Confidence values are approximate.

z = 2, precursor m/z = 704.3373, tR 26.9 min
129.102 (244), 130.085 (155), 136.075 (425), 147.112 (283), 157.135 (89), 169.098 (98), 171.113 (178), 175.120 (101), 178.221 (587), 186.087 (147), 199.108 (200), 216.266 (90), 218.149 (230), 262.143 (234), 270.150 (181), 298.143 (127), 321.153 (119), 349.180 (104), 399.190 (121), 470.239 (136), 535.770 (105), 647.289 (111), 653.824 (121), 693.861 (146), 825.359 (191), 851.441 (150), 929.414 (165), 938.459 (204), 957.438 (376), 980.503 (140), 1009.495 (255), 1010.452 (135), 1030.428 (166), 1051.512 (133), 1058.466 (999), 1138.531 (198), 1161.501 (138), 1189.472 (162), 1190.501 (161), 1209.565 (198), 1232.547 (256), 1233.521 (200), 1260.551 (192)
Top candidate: TPAEAIDGDYIDK [almost certain]
Error: +2.5 ppm
Backbone bonds with an ion: 8 of 12
Protein match: Uncharacterized protein (I4F81_000739, A0ACC3BKV1)
Residues: 38-50
Neutral mass: 1406.660 Da
Order not shown by the fragments: D7-I11
Annotated peaks:
imm. Y	136.08
y1+	147.11
y9+	1009.50
y1-H2O+	129.10
y2+	262.14
y8+	938.46
b2+	199.11
y10+	1138.53
y11+	1209.57
y7+	825.36
b3+	270.15
a2+	171.11
y1-NH3+	130.09
int PAE	298.14
b4+	399.19
y12++	653.82

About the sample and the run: Sample from Pyropia haitanensis. Experimental condition: material: thalli; treatment: hydrated (control). Proteolysis: trypsin. Spectra were recorded on Orbitrap Fusion Lumos using HCD fragmentation.